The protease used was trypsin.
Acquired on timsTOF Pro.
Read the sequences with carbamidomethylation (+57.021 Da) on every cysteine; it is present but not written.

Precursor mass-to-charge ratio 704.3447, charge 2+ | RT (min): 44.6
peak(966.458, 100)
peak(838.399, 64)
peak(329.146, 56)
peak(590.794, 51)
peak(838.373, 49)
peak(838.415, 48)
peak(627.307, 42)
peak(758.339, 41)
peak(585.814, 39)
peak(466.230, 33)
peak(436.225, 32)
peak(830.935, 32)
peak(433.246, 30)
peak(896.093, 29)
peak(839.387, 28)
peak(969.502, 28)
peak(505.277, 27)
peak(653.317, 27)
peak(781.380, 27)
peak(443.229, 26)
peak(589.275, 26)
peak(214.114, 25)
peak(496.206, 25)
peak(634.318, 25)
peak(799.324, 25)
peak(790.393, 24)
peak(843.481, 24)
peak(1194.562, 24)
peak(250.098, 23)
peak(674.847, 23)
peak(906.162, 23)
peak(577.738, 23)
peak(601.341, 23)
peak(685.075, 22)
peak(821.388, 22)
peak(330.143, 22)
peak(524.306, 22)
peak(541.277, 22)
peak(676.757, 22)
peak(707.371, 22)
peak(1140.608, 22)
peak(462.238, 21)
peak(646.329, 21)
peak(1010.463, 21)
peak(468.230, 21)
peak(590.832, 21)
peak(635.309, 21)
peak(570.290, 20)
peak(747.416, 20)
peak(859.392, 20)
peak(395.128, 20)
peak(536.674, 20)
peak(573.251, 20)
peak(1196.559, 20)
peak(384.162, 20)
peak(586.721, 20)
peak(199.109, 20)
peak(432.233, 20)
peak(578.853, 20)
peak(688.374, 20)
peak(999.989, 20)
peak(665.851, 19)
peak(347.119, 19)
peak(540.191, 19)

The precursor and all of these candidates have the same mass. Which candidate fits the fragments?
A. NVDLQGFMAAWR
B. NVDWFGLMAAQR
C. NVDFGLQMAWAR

Candidate A: NVDLQGFMAAWR. b and y ions matched: 9 for A, 2 for B and 5 for C.

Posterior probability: 99%
Peaks accounted for: y3 (432.233), y5 (634.318), y6 (781.380), y7 (838.399), y8 (966.458), y10 (1194.562), b3 (329.146), b5 (570.290), b6 (627.307), y7-NH3 (821.388), y10-NH3++ (589.275)